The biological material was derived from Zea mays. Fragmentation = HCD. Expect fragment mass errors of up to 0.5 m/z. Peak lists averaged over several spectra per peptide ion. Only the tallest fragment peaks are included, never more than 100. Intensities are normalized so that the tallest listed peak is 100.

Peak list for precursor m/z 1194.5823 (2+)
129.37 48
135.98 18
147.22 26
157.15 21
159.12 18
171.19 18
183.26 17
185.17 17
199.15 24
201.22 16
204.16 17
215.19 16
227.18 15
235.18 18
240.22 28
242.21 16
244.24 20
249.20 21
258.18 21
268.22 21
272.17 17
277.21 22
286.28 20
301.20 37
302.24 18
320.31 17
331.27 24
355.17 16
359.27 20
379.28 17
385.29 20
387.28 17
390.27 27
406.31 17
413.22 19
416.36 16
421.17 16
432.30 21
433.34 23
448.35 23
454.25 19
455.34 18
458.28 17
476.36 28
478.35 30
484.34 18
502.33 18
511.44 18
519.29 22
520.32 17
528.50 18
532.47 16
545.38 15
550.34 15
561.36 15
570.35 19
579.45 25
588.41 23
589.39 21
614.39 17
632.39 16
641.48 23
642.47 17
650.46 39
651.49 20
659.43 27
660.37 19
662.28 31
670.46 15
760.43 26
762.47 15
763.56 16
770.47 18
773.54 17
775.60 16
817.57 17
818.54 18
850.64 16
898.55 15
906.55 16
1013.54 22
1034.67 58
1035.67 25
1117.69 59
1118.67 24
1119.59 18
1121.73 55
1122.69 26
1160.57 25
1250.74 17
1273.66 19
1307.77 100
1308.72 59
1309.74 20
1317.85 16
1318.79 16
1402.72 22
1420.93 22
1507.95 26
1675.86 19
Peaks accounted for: y(1) +K = 147.22; y(3) +AL = 331.27; y(4) +F = 478.35; y(5) +T = 579.45; y(6) +A = 650.46; y(7) +L = 763.56; y(8) +S = 850.64; y(10) +PS = 1034.67; y(11) +S = 1121.73; y(12) +E = 1250.74; y(13) +G = 1307.77; y(14) +I = 1420.93; y(15) +S = 1507.95; b(2) +GV = 157.15; b(3) +T = 258.18; b(5) +FA = 476.36; y(2)-H2O = 242.21; b(3)-H2O = 240.22; b(4)-H2O = 387.28; b(5)-H2O = 458.28; a(5) = 448.35; a(2) or y(1)-H2O = 129.37; y(11)^2+ or y(5)-H2O = 561.36; y(6) isotope = 651.49; y(10) isotope = 1035.67; y(11) isotope = 1122.69; y(13) isotope = 1308.72
Assignment: GVTFAC[Carbamidomethyl]MNSIGESPSSLATFALK
Reliability: 99%
Molecular formula: C104H166N26O34S2
Monoisotopic mass: 2387.1501 Da
Cleavages seen: 16 of 22
Order not fixed by the main ion series: G1-V2, F4-A5, C6-N8, P14-S15, A21-L22